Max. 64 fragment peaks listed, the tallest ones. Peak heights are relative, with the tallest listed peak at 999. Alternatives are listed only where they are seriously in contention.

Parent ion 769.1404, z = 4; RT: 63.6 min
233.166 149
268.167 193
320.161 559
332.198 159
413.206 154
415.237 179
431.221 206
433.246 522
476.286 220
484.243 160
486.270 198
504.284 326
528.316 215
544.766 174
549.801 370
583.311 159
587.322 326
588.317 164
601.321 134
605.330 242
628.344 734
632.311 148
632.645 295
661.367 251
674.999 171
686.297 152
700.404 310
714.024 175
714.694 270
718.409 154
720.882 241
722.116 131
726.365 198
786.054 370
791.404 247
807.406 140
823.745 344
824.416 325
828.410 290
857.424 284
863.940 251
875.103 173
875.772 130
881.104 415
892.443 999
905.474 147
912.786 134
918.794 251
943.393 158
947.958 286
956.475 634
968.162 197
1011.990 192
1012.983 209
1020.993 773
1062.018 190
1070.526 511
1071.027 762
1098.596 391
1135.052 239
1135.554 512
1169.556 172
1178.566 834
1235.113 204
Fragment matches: nothing assigned
Proposed peptide: unassigned
Precursor neutral mass: 3072.532 Da

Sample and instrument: The biological source of the sample is Adineta vaga. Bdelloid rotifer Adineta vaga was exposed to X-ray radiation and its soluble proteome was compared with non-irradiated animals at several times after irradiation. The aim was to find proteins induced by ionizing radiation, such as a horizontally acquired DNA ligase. Sample conditions: material: whole animal soluble protein extract. Proteins were cut into peptides with trypsin. The mass spectrometer used for acquisition was timsTOF Pro.